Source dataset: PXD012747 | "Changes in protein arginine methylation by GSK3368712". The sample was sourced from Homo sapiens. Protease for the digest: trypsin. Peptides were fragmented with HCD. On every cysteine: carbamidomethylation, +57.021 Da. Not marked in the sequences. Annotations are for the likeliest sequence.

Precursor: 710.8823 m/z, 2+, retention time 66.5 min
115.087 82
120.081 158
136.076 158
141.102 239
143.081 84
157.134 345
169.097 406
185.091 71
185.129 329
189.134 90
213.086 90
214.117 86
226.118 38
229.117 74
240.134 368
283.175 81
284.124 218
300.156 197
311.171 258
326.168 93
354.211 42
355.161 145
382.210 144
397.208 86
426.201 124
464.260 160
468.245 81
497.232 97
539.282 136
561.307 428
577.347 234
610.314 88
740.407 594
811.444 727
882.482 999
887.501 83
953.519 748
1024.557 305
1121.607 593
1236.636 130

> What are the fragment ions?
115.087 internal AA-CO, 120.081 F immonium, 136.076 Y immonium, 141.102 internal PA-CO, 143.081 internal AA, 157.134 a2, 169.097 internal PA, 185.091 internal DP-CO, 185.129 b2, 189.134 y1, 213.086 internal DP, 214.117 internal AAA, 229.117 internal LD, 240.134 internal PAA, 284.124 internal DPA, 300.156 b3, 311.171 internal PAAA, 326.168 internal LDP, 355.161 internal DPAA, 382.210 internal PAAAA, 397.208 b4, 464.260 y3, 468.245 b5, 539.282 b6, 561.307 y10^2, 577.347 y4, 610.314 b7, 740.407 y5, 811.444 y6, 882.482 y7, 953.519 y8, 1024.557 y9, 1121.607 y10, 1236.636 y11

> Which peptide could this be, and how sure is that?
ALDPAAAAYLFQR[+14.0157], probability 0.99